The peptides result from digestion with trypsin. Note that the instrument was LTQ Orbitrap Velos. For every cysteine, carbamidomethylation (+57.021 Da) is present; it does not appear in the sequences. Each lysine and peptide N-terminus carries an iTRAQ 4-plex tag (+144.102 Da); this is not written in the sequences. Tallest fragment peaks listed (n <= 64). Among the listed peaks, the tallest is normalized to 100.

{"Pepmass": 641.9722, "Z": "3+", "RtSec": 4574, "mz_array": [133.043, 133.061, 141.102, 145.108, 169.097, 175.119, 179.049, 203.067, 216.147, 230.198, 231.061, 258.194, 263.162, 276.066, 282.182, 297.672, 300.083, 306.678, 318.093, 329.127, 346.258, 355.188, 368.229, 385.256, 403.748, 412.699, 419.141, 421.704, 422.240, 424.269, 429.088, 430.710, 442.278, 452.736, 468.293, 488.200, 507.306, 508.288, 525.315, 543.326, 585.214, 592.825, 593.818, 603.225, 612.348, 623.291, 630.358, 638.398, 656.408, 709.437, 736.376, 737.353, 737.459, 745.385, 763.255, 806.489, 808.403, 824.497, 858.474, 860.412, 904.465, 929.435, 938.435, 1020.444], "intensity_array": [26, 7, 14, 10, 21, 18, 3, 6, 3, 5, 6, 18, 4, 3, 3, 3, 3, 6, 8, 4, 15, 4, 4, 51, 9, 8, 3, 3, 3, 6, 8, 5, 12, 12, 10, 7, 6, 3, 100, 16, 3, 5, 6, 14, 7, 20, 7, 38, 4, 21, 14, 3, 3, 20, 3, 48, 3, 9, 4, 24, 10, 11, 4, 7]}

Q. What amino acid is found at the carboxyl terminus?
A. That is arginine (R).

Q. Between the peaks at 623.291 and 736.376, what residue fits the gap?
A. Peak-to-peak difference 113.085; matches leucine or isoleucine (L/I), residue mass 113.084.

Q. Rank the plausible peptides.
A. LPSTSDDCPAIGT[+79.9663]PLR, 99%

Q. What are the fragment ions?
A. b4-H2O 525.315, y3 385.256, y8-H3PO4 806.489, y6-H3PO4 638.398, immonium C(cam) 133.043, b7 860.412, y7-H3PO4 709.437, internal-PA 169.097, y5 623.291, b6 745.385, y1 175.119, b1 258.194, b4 543.326, internal-PA-CO 141.102, internal-PSTSDD 603.225, y6 736.376, y8^2 452.736, b3 442.278, y8 904.465, cleaved tag 145.108, y4-H3PO4 468.293, y8-H3PO4^2 403.748, internal-SDD 318.093, b5-H2O 612.348, internal-PSTSD 488.200, b5 630.358, b8 1020.444, internal-DD 231.061, b3-H2O 424.269, internal-SD 203.067, a1 230.198, y5-H3PO4^2 263.162, y3-NH3 368.229, internal-CPA 329.127, internal-PAI 282.182, internal-DC 276.066, internal-SDD-H2O 300.083, internal-TSDD 419.141

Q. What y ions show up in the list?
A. y1, y3, y5, y6 and y8.

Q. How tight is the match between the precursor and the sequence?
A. The calculated m/z is 641.9716, so the error is +0.9 ppm.

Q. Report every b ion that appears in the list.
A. b1, b3, b4, b5, b6, b7 and b8.